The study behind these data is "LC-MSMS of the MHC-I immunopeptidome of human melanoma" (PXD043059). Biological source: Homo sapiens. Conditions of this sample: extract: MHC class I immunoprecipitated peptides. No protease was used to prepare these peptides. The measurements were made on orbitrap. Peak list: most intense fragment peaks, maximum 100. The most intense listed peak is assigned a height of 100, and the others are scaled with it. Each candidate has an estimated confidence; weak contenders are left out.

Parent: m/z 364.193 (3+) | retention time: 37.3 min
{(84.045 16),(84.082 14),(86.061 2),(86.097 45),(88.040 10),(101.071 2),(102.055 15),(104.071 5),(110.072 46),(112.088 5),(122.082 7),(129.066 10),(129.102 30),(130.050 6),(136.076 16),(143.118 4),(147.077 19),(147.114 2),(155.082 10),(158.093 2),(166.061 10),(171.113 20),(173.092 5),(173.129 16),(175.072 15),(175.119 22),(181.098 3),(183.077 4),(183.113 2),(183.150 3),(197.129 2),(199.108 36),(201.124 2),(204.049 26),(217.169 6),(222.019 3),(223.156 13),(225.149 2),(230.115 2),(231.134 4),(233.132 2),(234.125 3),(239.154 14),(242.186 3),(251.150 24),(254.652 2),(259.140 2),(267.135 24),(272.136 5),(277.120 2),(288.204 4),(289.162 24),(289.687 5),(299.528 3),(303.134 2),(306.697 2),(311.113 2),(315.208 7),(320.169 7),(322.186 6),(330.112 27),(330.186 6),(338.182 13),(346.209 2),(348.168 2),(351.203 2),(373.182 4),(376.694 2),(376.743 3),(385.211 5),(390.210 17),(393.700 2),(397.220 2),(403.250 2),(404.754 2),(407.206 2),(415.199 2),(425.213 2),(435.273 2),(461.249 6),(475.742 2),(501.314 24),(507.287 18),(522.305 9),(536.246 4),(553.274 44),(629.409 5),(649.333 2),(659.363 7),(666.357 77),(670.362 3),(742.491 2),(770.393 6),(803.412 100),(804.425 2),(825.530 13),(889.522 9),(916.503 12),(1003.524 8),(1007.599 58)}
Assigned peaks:
y1 +R	175.119
y3 +NT	390.210
y4 +Y	553.274
y5 +L	666.357
y6 +H	803.412
y7 +I	916.503
y8 +S	1003.524
b2 +SS	175.072
b4 +IH	425.213
y1-NH3	158.093
y2-NH3	259.140
y3-NH3	373.182
y4-NH3	536.246
y5-NH3	649.333
y6-NH3++	393.700
b4-H2O	407.206
a2	147.077
a4	397.220
SIH-H2O internal	320.169
SIH internal	338.182
imm. L/I	86.097
imm. H	110.072
imm. R-NH3	112.088
imm. Y	136.076
ID: SSIHLYNTR
Estimated probability: 0.98
Modified residues: none; Calculated monoisotopic mass: 1089.5567 Da; Backbone bonds with an ion: 7 of 8; Source protein: Transducin beta-like protein 2 (TBL2, Q9Y4P3); Residues whose order the peaks leave open: N7-T8